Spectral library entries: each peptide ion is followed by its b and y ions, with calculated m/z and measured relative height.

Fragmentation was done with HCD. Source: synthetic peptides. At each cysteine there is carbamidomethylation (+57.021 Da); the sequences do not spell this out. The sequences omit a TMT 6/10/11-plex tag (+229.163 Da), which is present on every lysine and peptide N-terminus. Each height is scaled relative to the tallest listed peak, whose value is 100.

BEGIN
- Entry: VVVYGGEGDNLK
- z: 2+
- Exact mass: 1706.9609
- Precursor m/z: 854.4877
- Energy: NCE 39
|MZ|intensity|label|
|-----|-----|-----|
|329.239|100|b1|
|428.307|91|b2|
|527.375|51|b3|
|376.276|49|y1|
|603.403|32|y3|
|489.360|14|y2|
|690.439|14|b4|
|1018.537|14|y8|
|775.451|12|y5|
|1181.600|12|y9|
|747.460|7|b5|
|961.515|6|y7|
|1105.573|6|b9|
|804.482|5|b6|
|1280.668|5|y10|
|1379.737|5|y11|
|933.524|4|b7|
|718.430|3|y4|
|904.494|3|y6|
|1219.616|3|b10|
|1332.700|1|b11|
END

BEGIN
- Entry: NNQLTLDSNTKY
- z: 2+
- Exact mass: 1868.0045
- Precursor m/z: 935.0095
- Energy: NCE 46
|MZ|intensity|label|
|-----|-----|-----|
|586.315|100|b3|
|344.213|97|b1|
|458.256|88|b2|
|699.399|36|b4|
|539.339|26|y2|
|800.446|26|b5|
|841.462|14|y5|
|1028.557|14|b7|
|640.387|12|y3|
|754.430|5|y4|
END

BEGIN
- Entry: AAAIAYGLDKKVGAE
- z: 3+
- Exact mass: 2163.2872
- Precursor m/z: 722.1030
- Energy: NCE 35
|MZ|intensity|label|
|-----|-----|-----|
|545.355|100|y6^2+|
|443.282|44|b3|
|556.366|41|b4|
|627.403|35|b5|
|301.207|27|b1|
|372.244|24|b2|
|932.551|22|y14^2+|
|804.972|20|y11^2+|
|1075.599|20|b9|
|769.453|17|y10^2+|
|687.922|16|y9^2+|
|790.466|13|b6|
|897.032|13|y13^2+|
|861.514|11|y12^2+|
|602.869|9|y7^2+|
|716.932|9|b10^2+|
|732.445|9|y5|
|847.488|8|b7|
|895.561|5|b11^2+|
|1089.703|5|y6|
|1204.730|4|y7|
|1374.836|4|y9|
|659.411|3|y8^2+|
|960.572|3|b8|
END

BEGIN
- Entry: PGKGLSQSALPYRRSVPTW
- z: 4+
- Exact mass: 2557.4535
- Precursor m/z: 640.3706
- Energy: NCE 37
|MZ|intensity|label|
|-----|-----|-----|
|642.887|100|b9^2+|
|607.369|87|b8^2+|
|403.198|40|y3|
|205.097|38|y1|
|456.308|38|b5^2+|
|699.429|36|b10^2+|
|499.824|31|b6^2+|
|563.853|31|b7^2+|
|399.766|25|b4^2+|
|306.145|23|y2|
|371.255|17|b3^2+|
|581.312|13|y9^2+|
|744.753|11|y18^3+|
|673.372|8|y11^2+|
|745.399|8|y6|
|719.428|7|b16^3+|
|909.487|7|y16^2+|
|686.406|6|b15^3+|
|725.746|6|y17^3+|
|637.854|5|y10^2+|
|716.888|5|y12^2+|
|824.434|5|y14^2+|
END

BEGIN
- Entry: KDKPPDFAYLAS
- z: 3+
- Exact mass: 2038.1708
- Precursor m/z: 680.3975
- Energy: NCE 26
|MZ|intensity|label|
|-----|-----|-----|
|875.511|100|b9^2+|
|793.979|50|b8^2+|
|932.053|41|b10^2+|
|177.087|29|y2|
|684.926|29|b6^2+|
|351.731|26|b2^2+|
|530.360|18|b3^2+|
|758.461|9|b7^2+|
|106.050|6|y1|
|290.171|6|y3|
|702.455|6|b2|
|967.571|6|b11^2+|
END

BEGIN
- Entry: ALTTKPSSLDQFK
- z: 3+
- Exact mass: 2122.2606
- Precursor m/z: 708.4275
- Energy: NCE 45
|MZ|intensity|label|
|-----|-----|-----|
|301.207|100|b1|
|414.291|49|b2|
|376.276|45|y1|
|515.339|34|b3|
|651.403|24|y3|
|523.344|23|y2|
|487.326|17|b5^2+|
|616.387|16|b4|
|1150.631|12|y8|
|736.940|10|b10^2+|
|766.430|9|y4|
|579.368|4|b7^2+|
|622.884|4|b8^2+|
|879.514|3|y5|
|966.546|3|y6|
|1053.578|3|y7|
|973.645|2|b5|
|679.426|1|b9^2+|
|754.448|1|y9^2+|
|800.969|1|b11^2+|
END

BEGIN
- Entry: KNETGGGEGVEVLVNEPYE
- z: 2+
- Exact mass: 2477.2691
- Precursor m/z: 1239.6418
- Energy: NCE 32
|MZ|intensity|label|
|-----|-----|-----|
|808.438|100|b12^2+|
|758.904|94|b11^2+|
|408.177|75|y3|
|864.980|65|b13^2+|
|311.124|29|y2|
|914.514|24|b14^2+|
|694.383|20|b10^2+|
|1036.057|20|b16^2+|
|971.536|16|b15^2+|
|644.849|12|b9^2+|
|587.428|8|b1|
|1387.758|7|b10|
|1516.801|7|b11|
|830.514|6|b3|
|537.219|5|y4|
|931.561|5|b4|
|1615.869|5|b12|
|1728.953|4|b13|
|988.583|3|b5|
|1045.604|3|b6|
|1102.626|3|b7|
|1288.690|3|b9|
|651.262|2|y5|
|701.471|2|b2|
|148.060|1|y1|
|1084.584|1|b17^2+|
|1828.022|1|b14|
END

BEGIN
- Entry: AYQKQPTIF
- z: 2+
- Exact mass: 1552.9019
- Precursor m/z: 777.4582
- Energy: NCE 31
|MZ|intensity|label|
|-----|-----|-----|
|638.377|100|b7^2+|
|539.326|75|b5^2+|
|694.919|68|b8^2+|
|1077.646|20|b5|
|475.297|15|b4^2+|
|301.207|14|b1|
|592.329|11|b3|
|477.271|10|y4|
|1253.709|10|y8|
|464.271|9|b2|
|949.587|9|b4|
|962.587|9|y6|
|587.853|8|b6^2+|
|1090.646|7|y7|
|279.170|3|y2|
|605.329|2|y5|
|166.086|1|y1|
|1275.746|1|b7|
END